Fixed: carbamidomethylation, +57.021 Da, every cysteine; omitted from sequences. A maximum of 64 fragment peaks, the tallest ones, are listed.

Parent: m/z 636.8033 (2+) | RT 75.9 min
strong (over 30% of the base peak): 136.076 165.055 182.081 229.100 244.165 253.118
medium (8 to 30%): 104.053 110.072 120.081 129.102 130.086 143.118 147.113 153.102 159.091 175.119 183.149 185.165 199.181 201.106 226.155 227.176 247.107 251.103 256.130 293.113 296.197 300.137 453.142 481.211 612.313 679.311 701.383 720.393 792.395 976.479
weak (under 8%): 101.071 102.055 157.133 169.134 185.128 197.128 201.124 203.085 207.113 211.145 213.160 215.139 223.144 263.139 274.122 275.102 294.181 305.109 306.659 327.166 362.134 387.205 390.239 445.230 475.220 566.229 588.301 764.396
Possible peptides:
1) LLYECIPMAY 99%
Formula: C59H89N11O16S2 | Calculated monoisotopic mass: 1271.5930 Da | Mass error: -0.8 ppm | Matched intensity: 44% | Bonds covered: 6 of 9 | Protein: Fructose-1,6-bisphosphatase isozyme 2 (PSYICH_LOCUS1539, A0A9P0CK28) | Location: 276-285 | Protein's organism: Psylliodes chrysocephalus | Precursor neutral mass: 1271.592 Da | Residues the ladder does not order: E4-C5, P7-M8
Fragment assignments: y1+ at 182.081, immonium Y at 136.076, y2+ at 253.118, y4+ at 481.211, a2+ at 199.181, int(PMA) at 300.137, b6+ at 792.395, b2+ at 227.176, b5+ at 679.311, int(YEC) at 453.142, immonium M at 104.053, int(LYEC) at 566.229, immonium E at 102.055, a6+ at 764.396, b3+ at 390.239

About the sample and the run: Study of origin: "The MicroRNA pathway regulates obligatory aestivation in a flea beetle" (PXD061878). Sample organism: Psylliodes chrysocephalus. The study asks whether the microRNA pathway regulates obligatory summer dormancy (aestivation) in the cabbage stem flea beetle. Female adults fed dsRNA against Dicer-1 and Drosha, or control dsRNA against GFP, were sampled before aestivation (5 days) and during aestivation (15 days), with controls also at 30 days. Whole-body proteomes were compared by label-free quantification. Recorded for this sample: material: whole body, adult females (pool of 4). Protease: trypsin. Fragmentation was carried out by HCD, with Q Exactive as the instrument.